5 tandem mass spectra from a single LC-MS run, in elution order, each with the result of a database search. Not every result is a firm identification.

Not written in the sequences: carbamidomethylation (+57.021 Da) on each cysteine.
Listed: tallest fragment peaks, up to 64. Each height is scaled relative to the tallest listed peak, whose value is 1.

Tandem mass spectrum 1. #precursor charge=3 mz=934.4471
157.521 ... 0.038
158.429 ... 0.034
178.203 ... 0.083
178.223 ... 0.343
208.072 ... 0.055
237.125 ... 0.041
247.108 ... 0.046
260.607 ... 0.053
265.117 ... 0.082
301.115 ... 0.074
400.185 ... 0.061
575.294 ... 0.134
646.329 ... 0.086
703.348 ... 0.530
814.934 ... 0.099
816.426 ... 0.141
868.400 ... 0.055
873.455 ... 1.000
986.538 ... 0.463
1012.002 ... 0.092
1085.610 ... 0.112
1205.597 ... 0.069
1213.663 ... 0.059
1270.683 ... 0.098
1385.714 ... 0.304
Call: YTQSNSVCYAK(gg)N(deam)GQVIGIGAGQQSR - 0.90
Modifications: a diglycine remnant of ubiquitin on K11 and deamidation on N12
Stretches of unproven order: Y1-T2, Q3-K11, G21-R25
Peak annotations: 873.46 (y9) | 703.35 (y7) | 986.54 (y10) | 1385.71 (y14) | 816.43 (y8) | 575.29 (y5) | 1085.61 (y11) | 1270.68 (y13) | 646.33 (y6) | 265.12 (b2) | 301.12 (N(deam)GQ internal) | 400.19 (N(deam)GQV internal) | 1213.66 (y12) | 247.11 (b2-H2O) | 237.13 (a2)

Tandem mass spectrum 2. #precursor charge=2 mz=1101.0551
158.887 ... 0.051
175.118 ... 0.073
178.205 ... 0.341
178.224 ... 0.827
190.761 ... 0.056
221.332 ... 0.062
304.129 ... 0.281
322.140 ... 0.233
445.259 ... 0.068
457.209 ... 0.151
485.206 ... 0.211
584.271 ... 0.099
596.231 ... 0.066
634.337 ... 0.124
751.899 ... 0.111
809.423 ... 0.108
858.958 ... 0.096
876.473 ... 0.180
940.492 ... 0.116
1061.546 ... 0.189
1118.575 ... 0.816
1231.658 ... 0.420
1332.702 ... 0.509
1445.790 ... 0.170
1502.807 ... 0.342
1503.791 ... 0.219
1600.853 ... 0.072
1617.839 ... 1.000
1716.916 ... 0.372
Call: SSFYVN(deam)GLTLGGQK(gg)CSVIR - 0.90
Modifications: deamidation on N6 and a diglycine remnant of ubiquitin on K14
Stretches of unproven order: S1-F3, G12-Q13, C15-I18
Peak annotations: 1617.84 (y14) | 1118.58 (y9) | 1332.70 (y11) | 1231.66 (y10) | 1716.92 (y15) | 1502.81 (y13) | 304.13 (b3-H2O) | 322.14 (b3) | 485.21 (b4) | 1061.55 (y8) | 876.47 (y6) | 1445.79 (y12) | 457.21 (a4) | 634.34 (y5) | 940.49 (y16 2+) | 751.90 (y13 2+) | 809.42 (y14 2+) | 584.27 (b5) | 858.96 (y15 2+) | 175.12 (y1)

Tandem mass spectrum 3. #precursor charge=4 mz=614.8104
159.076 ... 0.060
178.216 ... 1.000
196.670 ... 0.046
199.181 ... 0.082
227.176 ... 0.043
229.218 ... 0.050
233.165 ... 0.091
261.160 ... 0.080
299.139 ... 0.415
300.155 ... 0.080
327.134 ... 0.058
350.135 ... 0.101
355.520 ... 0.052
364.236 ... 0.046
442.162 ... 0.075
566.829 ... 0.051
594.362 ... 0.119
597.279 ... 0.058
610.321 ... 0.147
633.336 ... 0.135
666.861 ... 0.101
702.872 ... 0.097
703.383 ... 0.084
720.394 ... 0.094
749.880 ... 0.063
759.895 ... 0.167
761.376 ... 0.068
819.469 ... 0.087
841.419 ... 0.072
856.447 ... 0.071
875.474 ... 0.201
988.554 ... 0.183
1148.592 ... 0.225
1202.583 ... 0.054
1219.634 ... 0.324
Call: ASDAFHFFQSGQAK(gg)VQQGFLK selected as M+1 - 0.80 / anything else - 0.20
Peak annotations: 702.87 (y12 2+) | 720.39 (y6) | 819.47 (y7) | 703.38 (y6-NH3) | 159.08 (b2) | 327.13 (b4-H2O) | 566.83 (y9 2+)

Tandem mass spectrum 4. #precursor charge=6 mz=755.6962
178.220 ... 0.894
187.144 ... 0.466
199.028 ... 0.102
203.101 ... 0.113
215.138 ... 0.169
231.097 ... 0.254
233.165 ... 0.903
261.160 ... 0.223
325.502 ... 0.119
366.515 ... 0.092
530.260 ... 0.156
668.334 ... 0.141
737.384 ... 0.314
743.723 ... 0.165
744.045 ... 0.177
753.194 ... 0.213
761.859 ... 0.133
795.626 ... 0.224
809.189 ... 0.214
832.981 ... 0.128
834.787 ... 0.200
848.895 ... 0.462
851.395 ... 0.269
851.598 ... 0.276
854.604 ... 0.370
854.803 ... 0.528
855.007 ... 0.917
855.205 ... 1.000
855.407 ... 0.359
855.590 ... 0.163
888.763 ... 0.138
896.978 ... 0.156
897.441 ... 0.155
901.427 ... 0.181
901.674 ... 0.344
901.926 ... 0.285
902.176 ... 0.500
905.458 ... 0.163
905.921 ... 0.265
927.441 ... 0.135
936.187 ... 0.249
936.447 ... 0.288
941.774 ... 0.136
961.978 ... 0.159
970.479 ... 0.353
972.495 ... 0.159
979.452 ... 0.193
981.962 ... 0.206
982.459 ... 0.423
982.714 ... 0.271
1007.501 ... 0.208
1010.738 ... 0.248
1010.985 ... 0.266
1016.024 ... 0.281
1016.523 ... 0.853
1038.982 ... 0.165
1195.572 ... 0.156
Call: FITEIWHPNVDKN(deam)GDVCISILHEPGEDKYGYEK(gg)PEER - 0.45 / FITEIWHPN(deam)VDKNGDVCISILHEPGEDKYGYEK(gg)PEER - 0.05 / anything else - 0.50
Peak annotations (best match): 233.17 (a2) | 905.92 (y14 2+) | 261.16 (b2) | 1038.98 (y16 2+) | 1195.57 (y19 2+) | 530.26 (y4) | 668.33 (b11-NH3 2+)

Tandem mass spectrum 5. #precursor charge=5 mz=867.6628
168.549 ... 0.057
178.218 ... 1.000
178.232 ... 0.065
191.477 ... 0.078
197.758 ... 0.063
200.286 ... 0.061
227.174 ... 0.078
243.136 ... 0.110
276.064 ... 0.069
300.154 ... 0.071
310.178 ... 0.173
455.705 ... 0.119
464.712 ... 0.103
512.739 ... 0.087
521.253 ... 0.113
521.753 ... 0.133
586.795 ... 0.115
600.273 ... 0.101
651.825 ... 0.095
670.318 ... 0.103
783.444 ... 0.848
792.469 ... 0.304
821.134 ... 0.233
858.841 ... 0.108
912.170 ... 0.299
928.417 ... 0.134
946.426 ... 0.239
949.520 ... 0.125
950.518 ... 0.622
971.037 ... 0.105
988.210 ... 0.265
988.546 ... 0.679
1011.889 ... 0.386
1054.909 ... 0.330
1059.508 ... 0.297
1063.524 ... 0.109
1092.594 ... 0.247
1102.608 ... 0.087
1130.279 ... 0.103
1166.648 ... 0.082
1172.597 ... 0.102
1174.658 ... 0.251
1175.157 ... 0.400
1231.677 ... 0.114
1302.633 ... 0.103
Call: K(gg)DGNASGTTLLEALDCILPPTRPTDK(gg)PLRLPLQDVYK - 0.25 / anything else - 0.75
Peak annotations: 783.44 (y19 3+) | 988.55 (y24 3+ M+1) | 950.52 (y23 3+) | 1175.16 (y19 2+ M+1) | 1011.89 (y25 3+) | 1054.91 (y26 3+) | 792.47 (y12 2+) | 912.17 (y22 3+) | 1059.51 (b10) | 988.21 (y24 3+) | 1174.66 (y19 2+) | 1092.59 (y27 3+) | 946.43 (b9) | 821.13 (y20 3+) | 310.18 (y2) | 928.42 (b9-H2O) | 521.75 (b10-NH3 2+) | 586.80 (b11 2+) | 521.25 (b10-H2O 2+) | 243.14 (LE internal) | 858.84 (y21 3+) | 464.71 (b9-H2O 2+) | 1130.28 (y28 3+) | 1172.60 (b11) | 600.27 (b5) | 227.17 (LL internal) | 300.15 (ALD internal) | 276.06 (DC internal)

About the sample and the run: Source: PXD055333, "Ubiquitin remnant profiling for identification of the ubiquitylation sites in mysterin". The sample was obtained from Homo sapiens. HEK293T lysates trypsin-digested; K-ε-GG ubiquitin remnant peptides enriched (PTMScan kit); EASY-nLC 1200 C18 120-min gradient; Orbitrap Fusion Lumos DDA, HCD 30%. Proteins were cut into peptides with trypsin. The instrument was Orbitrap Fusion Lumos, and the fragmentation method was HCD.